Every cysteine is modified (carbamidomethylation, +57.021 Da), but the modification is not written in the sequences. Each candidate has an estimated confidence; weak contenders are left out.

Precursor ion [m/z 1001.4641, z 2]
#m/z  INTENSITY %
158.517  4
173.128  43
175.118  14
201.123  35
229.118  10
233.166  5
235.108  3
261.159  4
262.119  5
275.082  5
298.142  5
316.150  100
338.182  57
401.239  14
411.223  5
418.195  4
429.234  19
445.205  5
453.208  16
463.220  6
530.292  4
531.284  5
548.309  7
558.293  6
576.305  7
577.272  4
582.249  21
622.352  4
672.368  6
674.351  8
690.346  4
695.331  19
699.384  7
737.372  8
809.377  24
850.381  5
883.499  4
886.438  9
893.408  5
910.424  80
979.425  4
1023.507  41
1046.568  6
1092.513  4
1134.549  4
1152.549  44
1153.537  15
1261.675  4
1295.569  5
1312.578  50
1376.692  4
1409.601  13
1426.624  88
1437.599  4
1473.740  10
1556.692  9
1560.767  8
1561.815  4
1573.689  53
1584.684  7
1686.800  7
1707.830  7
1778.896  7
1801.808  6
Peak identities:
b3 316.150
y11 1426.624
y7 910.424
y2 338.182
y12 1573.689
y10 1312.578
y9 1152.549
a2 173.128
y8 1023.507
b2 201.123
y6 809.377
y4 582.249
b4 429.234
y5 695.331
y3 453.208
y1 175.118
a4 401.239
y11-NH3 1409.601
internal LD 229.118
a5 548.309
b5 576.305
b5-H2O 558.293
y14 1801.808
internal LF-CO 233.166
y10-NH3 1295.569
internal FN 262.119
y7-NH3 893.408
b4-H2O 411.223
internal NC 275.082
b3-H2O 298.142
b7 850.381
b6 690.346
b9 1092.513
b8 979.425
internal LF 261.159
y9-H2O 1134.549
ID: SLDLFNCEITNLEDYR (confident, 99%)
Modified residues: only the fixed ones
Formula: C86H132N22O31S
Calculated monoisotopic mass: 2000.9150 Da
Precursor error: -0.7 ppm
Bond coverage: 14 of 15
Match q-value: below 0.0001
Measured neutral mass: 2000.914 Da

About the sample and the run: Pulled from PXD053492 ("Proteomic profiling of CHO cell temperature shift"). Sample organism: Cricetulus griseus. Experimental condition: strain: CHO-K1 (monoclonal antibody producing); material: cells; medium: SFM-II; treatment: temperature shift to 31 °C. The protein sample was treated with trypsin for digestion. Spectra were acquired by HCD fragmentation; the instrument was Orbitrap Eclipse.